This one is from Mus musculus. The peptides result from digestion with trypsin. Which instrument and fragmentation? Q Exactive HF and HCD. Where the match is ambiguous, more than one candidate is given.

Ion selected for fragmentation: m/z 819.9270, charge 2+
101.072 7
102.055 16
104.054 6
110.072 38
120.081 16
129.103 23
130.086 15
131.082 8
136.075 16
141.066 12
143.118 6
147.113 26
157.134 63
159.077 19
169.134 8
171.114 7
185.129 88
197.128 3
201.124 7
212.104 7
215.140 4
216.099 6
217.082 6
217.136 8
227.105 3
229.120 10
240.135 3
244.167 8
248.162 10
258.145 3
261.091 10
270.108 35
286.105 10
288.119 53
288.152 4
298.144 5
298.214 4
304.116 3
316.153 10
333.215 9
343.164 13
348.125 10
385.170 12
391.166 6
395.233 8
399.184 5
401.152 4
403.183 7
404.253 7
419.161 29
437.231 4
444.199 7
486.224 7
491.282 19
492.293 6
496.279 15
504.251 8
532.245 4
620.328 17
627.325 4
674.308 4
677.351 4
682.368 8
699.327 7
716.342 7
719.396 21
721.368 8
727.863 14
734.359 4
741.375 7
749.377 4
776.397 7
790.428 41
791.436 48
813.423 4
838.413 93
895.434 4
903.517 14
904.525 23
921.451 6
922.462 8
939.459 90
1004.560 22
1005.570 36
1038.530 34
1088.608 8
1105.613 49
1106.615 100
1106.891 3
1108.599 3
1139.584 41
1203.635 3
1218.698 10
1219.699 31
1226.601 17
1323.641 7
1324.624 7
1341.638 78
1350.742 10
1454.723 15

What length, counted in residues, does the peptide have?
15 residues in total.

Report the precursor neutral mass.
M = (m/z − 1.00728) × 2 = 1637.839 Da.

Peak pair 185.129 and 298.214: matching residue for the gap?
The gap amounts to 113.085; the matching residue is leucine or isoleucine (L/I) at residue mass 113.084.

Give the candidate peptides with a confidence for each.
AIIN(+0.98)STVTPNMTFTK
Posterior probability: 99%

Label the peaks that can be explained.
104.05 [immonium M], 120.08 [immonium F], 129.10 [y1-H2O+], 130.09 [y1-NH3+], 147.11 [y1+], 157.13 [a2+], 185.13 [b2+], 248.16 [y2+], 286.11 [internal N(+0.98)ST-H2O], 298.21 [b3+], 304.12 [internal N(+0.98)ST], 316.15 [internal IN(+0.98)S], 395.23 [y3+], 403.18 [internal N(+0.98)STV], 496.28 [y4+], 627.33 [y5+], 682.37 [b7-H2O+], 727.86 [y13++], 838.41 [y7+], 921.45 [y8-H2O+], 939.46 [y8+], 1038.53 [y9+], 1139.58 [y10+], 1226.60 [y11+], 1323.64 [y12-H2O+], 1324.62 [y12-NH3+], 1341.64 [y12+], 1454.72 [y13+]

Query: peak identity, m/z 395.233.
The ion at m/z 395.233 is y3+, corresponding to the last 3 residues (FTK), charge 1+.

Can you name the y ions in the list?
y1, y2, y3, y4, y5, y7, y8, y9, y10, y11, y12 and y13.

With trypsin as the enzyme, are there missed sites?
Missed cleavages: none.

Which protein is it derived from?
Homer protein homolog 3 (Homer3, Q99JP6), residues 58 to 72.